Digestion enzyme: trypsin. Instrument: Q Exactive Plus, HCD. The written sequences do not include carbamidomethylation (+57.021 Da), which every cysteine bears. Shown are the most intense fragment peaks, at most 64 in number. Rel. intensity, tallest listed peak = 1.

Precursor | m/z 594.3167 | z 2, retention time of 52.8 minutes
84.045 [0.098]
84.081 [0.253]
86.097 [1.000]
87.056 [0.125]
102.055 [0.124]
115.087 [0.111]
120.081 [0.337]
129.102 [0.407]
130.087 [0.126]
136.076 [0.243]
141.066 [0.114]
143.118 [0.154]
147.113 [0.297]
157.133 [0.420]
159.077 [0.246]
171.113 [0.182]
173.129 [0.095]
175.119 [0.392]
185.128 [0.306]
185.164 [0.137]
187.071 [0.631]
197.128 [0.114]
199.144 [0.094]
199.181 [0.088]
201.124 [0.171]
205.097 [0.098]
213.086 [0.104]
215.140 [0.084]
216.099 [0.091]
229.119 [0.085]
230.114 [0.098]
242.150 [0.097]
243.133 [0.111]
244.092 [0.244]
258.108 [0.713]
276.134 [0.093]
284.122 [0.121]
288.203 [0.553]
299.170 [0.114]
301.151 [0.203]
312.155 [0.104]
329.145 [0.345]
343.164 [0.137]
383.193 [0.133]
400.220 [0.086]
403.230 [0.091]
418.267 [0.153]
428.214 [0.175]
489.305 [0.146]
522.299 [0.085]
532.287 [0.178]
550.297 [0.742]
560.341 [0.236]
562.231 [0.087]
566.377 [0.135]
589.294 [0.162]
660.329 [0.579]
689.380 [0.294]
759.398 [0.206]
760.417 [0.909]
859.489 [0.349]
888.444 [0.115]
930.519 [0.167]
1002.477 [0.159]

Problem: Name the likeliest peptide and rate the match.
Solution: GEAAVAEAAGTLK
Estimated confidence: secure

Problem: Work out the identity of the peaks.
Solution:
* 147.113 = y1
* 418.267 = y4
* 489.305 = y5
* 560.341 = y6
* 689.380 = y7
* 760.417 = y8
* 859.489 = y9
* 930.519 = y10
* 187.071 = b2
* 258.108 = b3
* 329.145 = b4
* 428.214 = b5
* 129.102 = y1-H2O
* 130.087 = y1-NH3
* 159.077 = a2
* 230.114 = a3
* 301.151 = a4
* 400.220 = a5
* 242.150 = AAV internal
* 343.164 = AEAA internal
* 84.045 = immonium E-H2O
* 84.081 = immonium K-NH3
* 86.097 = immonium L/I
* 102.055 = immonium E

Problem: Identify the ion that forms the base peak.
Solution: The ion observed at m/z 86.097 is immonium L/I. It represents the immonium ion of leucine or isoleucine.